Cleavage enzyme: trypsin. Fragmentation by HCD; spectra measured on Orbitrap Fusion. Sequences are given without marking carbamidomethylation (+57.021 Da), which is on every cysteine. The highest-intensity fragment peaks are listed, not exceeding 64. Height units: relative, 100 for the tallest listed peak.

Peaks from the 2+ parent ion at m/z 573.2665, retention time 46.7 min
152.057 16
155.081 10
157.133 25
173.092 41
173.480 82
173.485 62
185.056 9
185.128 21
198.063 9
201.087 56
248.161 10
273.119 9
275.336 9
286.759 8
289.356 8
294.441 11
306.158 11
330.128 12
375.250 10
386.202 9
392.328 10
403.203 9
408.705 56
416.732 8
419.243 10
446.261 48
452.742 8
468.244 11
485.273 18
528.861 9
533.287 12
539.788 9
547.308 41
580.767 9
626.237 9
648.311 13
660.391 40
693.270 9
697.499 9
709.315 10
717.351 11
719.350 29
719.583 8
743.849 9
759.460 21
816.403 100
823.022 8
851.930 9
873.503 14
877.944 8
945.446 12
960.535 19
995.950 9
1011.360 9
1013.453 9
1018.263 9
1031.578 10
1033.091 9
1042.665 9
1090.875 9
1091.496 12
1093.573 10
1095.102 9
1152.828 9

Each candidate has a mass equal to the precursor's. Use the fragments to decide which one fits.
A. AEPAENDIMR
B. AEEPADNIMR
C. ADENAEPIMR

B (AEEPADNIMR). Matched b and y ions by option: 5 for A, 10 for B and 2 for C.

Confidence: 99%
Fragment assignments: 816.403 is y7, 408.705 is y7²⁺, 201.087 is b2, 173.092 is a2, 719.350 is y6, 648.311 is y5, 945.446 is y8, 533.287 is y4, 330.128 is b3, 306.158 is y2, 419.243 is y3
Further peaks fit a co-eluting peptide: LASNVITPTTK (2+), giving 185.128 is b2, 248.161 is y2, 386.202 is b4, 446.261 is y4, 485.273 is b5, 547.308 is y5, 660.391 is y6, 759.460 is y7, 873.503 is y8, 960.535 is y9, 1031.578 is y10